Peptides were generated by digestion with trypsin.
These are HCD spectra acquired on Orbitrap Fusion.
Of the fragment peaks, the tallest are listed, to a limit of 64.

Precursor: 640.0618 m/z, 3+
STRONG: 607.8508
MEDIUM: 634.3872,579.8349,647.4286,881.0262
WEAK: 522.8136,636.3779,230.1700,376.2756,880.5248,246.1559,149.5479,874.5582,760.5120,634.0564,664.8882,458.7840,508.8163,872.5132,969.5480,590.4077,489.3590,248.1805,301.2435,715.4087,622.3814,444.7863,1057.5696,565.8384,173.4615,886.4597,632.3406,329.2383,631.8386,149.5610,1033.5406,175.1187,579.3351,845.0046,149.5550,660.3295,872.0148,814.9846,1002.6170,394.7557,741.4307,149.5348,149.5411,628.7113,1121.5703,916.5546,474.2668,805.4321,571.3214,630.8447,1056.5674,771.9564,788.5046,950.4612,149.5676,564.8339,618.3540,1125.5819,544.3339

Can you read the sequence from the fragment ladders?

Precursor at m/z 640.0618 and 3+, hence neutral mass 1917.164 Da.

y ions in order from the C-terminus, measured from water plus a proton (19.018):
y1 376.2756: +357.2578 = K(+229.16)
y2 489.3590: +113.0834 = L/I
y3 590.4077: +101.0487 = T
y4 647.4286: +57.0209 = G
y5 760.5120: +113.0834 = L/I
y6 874.5582: +114.0462 = N
y7 1002.6170: +128.0588 = Q
Delta mass, final y ion to intact peptide (MH+): 915.55 = an unassigned stretch

The b-ion series, read from the N-terminus, with a start of 1.007 (one proton):
b 788.5046: +787.4973 = an unassigned stretch
b 916.5546: +128.0500 = Q

Partial sequence: <gap 787.4973>QQNLGTLK(+229.16). Any L could be I.

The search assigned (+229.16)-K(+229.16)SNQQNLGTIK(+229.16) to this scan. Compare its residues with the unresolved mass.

The gap of 787.4973 is (+229.16)-K(+229.16)SN, calculated 787.496.
Calculated mass 1917.162 Da; observed 1917.164 Da.

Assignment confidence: 0.99
Identified fragments: 230.1700 [whole tag], 376.2756 [y1], 394.7557 [b3++], 458.7840 [b4++], 489.3590 [y2], 522.8136 [b5++], 565.8384 [y8++], 571.3214 [b6-NH3++], 579.8349 [b6++], 590.4077 [y3], 634.0564 [prec-H2O+++], 634.3872 [prec-NH3+++], 636.3779 [b7++], 647.4286 [y4], 664.8882 [b8++], 715.4087 [b9++], 760.5120 [y5], 771.9564 [b10++], 788.5046 [b3], 874.5582 [y6], 916.5546 [b4], 1002.6170 [y7]